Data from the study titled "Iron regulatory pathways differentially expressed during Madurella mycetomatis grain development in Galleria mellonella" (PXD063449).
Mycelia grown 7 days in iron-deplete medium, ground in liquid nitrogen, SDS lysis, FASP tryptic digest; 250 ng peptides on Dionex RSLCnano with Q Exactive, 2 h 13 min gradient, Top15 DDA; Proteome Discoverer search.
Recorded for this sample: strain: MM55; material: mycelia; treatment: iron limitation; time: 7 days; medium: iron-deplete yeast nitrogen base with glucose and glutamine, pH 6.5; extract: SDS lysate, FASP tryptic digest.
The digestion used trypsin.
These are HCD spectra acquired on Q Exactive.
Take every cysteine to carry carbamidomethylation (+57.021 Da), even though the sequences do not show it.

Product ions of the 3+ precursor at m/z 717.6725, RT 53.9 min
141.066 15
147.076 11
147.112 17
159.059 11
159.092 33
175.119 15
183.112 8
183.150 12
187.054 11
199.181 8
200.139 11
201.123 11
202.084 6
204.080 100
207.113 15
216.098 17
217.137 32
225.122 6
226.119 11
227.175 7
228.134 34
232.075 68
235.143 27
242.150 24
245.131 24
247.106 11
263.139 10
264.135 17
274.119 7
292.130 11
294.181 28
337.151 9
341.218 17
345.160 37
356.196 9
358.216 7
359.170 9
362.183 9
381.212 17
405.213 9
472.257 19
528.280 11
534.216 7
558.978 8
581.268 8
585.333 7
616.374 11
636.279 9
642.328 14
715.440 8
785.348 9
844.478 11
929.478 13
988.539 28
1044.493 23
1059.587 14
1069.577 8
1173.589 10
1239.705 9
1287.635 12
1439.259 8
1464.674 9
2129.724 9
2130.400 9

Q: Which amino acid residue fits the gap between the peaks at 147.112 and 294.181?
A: Here the gap is 147.069, a match for phenylalanine (F) with its residue mass of 147.068.

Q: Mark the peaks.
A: 147.112 y1 | 294.181 y2 | 381.212 y3 | 528.280 y4 | 642.328 y5 | 929.478 y8 | 1044.493 y9 | 232.075 b2 | 345.160 b3 | 636.279 b5 | 204.080 a2 | 405.213 int(IQY)

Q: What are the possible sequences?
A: CAIQYVEDKDSSLNFSFK (99%)

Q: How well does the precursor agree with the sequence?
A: The theoretical m/z is 717.6736, which gives an error of -1.6 ppm.

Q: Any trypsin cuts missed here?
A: 1, on the C-terminal side of K9.

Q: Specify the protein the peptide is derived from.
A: Nucleoporin GLE2 (MMYC01_209150, A0A175VRQ5), residues 227 to 244.

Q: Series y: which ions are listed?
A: y1, y2, y3, y4, y5, y8 and y9.